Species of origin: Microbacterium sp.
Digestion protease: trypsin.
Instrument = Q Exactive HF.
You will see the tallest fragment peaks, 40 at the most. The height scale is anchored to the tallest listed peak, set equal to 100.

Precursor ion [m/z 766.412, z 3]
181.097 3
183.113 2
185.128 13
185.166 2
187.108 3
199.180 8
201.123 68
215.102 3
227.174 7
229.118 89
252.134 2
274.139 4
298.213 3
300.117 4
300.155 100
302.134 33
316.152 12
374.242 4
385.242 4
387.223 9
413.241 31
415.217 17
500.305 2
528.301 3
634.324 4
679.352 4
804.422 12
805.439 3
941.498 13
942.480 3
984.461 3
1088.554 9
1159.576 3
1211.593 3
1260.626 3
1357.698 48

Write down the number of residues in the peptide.
22 residues in total.

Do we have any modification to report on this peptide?
No, none to report.

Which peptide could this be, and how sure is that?
  DLALLSDVLPTAFHGLMEAGVK | 0.99

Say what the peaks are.
300.155 b3+ | 229.118 b2+ | 201.123 a2+ | 1357.698 y13+ | 302.134 SDV internal | 413.241 b4+ | 415.217 LSDV internal | 941.498 y9+ | 185.128 LA internal | 316.152 LSD internal | 804.422 y8+ | 1088.554 y10+ | 199.180 LL-CO internal | 227.174 LL internal | 374.242 y4+ | 385.242 a4+ | 679.352 y13++ | 634.324 y6+ | 187.108 DV-CO internal | 215.102 DV internal | 1260.626 y12+ | 298.213 LAL internal

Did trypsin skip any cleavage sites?
There are none.

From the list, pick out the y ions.
y4, y6, y8, y9, y10, y12 and y13.

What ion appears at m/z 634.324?
The peak at m/z 634.324 comes from y6+, that is, the last 6 residues (MEAGVK), charge 1+.

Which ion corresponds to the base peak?
The signal at m/z 300.155 corresponds to b3+, namely the first 3 residues (DLA), charge 1+.